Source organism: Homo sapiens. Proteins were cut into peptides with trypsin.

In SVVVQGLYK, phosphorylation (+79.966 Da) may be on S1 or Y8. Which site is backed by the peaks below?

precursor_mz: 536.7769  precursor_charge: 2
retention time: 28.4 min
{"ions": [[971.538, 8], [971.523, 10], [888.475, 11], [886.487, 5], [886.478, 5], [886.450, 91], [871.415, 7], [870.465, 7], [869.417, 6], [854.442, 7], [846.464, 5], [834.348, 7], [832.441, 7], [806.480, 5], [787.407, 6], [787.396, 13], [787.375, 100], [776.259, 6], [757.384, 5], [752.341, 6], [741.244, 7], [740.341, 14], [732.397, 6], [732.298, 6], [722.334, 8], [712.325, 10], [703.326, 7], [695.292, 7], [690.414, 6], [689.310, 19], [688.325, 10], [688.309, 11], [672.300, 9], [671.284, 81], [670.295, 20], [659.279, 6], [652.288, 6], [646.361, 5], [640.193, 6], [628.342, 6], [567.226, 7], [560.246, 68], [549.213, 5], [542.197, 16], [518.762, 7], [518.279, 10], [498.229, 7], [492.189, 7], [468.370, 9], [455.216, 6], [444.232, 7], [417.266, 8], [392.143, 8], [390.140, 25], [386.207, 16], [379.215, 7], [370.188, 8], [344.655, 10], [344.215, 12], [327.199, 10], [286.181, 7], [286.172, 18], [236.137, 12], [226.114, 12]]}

Putting the modification on Y8 matches y4+ at 560.246, y6+ at 787.375 and y7+ at 886.450; putting it on S1 does not. The site turns out to be Y8: SVVVQGLY(+79.97)K.

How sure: very strong
Marked peaks:
mz,ion
286.17,b3+
327.20,internal-VVQ
344.66,y5++
390.14,y2+
542.20,internal-QGLY(+79.97)
560.25,y4+
671.28,y5-NH3+
688.31,y5+
787.38,y6+
869.42,y7-NH3+
886.45,y7+